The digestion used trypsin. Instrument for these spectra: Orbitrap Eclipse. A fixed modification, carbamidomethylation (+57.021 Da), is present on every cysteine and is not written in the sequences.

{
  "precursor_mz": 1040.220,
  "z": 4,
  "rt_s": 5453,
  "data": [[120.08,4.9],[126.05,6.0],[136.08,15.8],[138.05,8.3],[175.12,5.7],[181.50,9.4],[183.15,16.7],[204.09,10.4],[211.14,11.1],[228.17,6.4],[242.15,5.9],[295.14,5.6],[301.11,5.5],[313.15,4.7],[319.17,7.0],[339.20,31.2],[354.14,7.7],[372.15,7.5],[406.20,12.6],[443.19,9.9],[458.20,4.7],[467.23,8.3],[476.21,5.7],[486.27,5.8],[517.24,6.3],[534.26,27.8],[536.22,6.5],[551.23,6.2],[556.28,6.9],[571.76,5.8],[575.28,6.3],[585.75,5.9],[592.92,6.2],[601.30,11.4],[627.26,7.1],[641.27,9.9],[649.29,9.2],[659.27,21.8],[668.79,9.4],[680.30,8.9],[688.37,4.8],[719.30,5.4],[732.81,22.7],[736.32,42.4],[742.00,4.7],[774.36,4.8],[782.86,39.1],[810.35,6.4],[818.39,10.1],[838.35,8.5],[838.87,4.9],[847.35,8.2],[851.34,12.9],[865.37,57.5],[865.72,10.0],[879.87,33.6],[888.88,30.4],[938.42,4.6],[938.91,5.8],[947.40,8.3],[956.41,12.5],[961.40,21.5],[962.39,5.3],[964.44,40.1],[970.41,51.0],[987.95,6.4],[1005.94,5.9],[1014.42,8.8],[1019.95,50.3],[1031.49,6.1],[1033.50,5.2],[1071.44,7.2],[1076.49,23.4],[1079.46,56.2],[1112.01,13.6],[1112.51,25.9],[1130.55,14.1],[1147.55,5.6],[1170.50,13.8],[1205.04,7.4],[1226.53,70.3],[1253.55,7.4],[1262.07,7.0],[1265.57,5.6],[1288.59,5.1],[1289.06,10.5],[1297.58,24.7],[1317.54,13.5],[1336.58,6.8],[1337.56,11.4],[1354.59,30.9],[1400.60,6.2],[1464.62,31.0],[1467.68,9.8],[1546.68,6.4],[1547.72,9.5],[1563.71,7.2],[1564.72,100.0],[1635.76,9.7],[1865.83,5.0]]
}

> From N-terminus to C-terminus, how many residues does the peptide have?
It has 38 residues.

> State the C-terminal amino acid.
It is arginine (R).

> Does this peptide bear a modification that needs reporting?
Yes, this peptide has oxidation on M11.

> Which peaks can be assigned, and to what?
175.12 [y1 +R], 319.17 [y3 +GS], 406.20 [y4 +S], 534.26 [y5 +Q], 649.29 [y6 +D], 736.32 [y7 +S], 865.37 [y8 +E], 964.44 [y9 +V], 1079.46 [y10 +D], 1226.53 [y11 +F], 1354.59 [y12 +Q], 1467.68 [y13 +L], 1564.72 [y14 +P], 782.86 [y14^2], 1635.76 [y15 +A], 818.39 [y15^2], 354.14 [b3 +SEH], 467.23 [b4 +L], 627.26 [b5 +C], 851.34 [b7 +SH], 1014.42 [b8 +Y], 1071.44 [b9 +G], 536.22 [b9^2], 1170.50 [b10 +V], 585.75 [b10^2], 1317.54 [b11 +M(+15.99)], 659.27 [b11^2], 1464.62 [b12 +F], 732.81 [b12^2], 838.35 [b15^2 +PGG], 888.88 [b16^2 +T], 592.92 [b16^3], 970.41 [b17^2 +Y], 1019.95 [b18^2 +V], 680.30 [b18^3], 1076.49 [b19^2 +L], 1112.01 [b20^2 +A], 1205.04 [b22^2 +AD], 1262.07 [b23^2 +N], 1297.58 [b24^2 +A], 517.24 [y5-NH3], 719.30 [y7-NH3], 847.35 [y8-H2O], 947.40 [y9-NH3], 1336.58 [y12-H2O], 1337.56 [y12-NH3], 668.79 [y12-H2O^2], 774.36 [y14-NH3^2], 1400.60 [b12-CH4SO], 879.87 [b16-H2O^2], 961.40 [b17-H2O^2], 1253.55 [b23-NH3^2], 1289.06 [b24-NH3^2], 183.15 [PL-CO internal], 211.14 [PL internal], 242.15 [LQ internal], 301.11 [ADN internal], 313.15 [PGGT internal], 339.20 [PLQ internal], 372.15 [AADN internal], 476.21 [PGGTY internal], 486.27 [PLQF internal], 601.30 [PLQFD internal], 120.08 [immonium F], 136.08 [immonium Y], 1112.51 [b20^2 M+1]

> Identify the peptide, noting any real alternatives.
1) SEHLCSHYGVM(+15.99)FPGGTYVLAADNAPLQFDVESDQSGSR (confidence 0.99)

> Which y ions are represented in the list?
y1, y3, y4, y5, y6, y7, y8, y9, y10, y11, y12, y13, y14 and y15.